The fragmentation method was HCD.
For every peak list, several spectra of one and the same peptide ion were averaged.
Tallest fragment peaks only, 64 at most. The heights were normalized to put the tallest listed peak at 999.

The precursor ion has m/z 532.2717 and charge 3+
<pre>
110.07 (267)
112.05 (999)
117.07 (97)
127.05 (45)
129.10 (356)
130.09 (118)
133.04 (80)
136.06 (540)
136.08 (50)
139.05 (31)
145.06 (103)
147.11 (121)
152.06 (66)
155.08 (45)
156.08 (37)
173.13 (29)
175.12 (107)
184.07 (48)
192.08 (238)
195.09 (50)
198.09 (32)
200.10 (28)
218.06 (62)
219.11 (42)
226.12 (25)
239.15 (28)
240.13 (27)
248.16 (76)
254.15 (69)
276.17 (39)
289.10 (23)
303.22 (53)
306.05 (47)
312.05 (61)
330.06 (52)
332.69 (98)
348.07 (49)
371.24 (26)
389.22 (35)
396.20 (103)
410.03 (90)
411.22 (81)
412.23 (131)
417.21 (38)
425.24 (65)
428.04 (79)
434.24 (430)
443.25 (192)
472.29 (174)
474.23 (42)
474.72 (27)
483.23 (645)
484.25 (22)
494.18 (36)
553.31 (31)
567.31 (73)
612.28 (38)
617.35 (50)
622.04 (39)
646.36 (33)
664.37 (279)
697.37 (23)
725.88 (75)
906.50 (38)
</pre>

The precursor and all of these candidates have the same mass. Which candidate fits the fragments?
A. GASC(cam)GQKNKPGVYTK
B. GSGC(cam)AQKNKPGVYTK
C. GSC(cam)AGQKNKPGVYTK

Option B. b and y ions matched to peaks: 7 for A, 11 for B and 9 for C.

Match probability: 99%
Peak assignments:
  147.11 y1
  248.16 y2
  411.22 y3
  567.31 y5
  664.37 y6
  332.69 y6²⁺
  906.50 y8
  617.35 y11²⁺
  697.37 y12²⁺
  725.88 y13²⁺
  484.25 y13³⁺
  145.06 b2
  129.10 y1-H2O
  130.09 y1-NH3
  646.36 y6-H2O
  127.05 b2-H2O
  184.07 b3-H2O
  117.07 a2
  133.04 immonium C(cam)
  136.08 immonium Y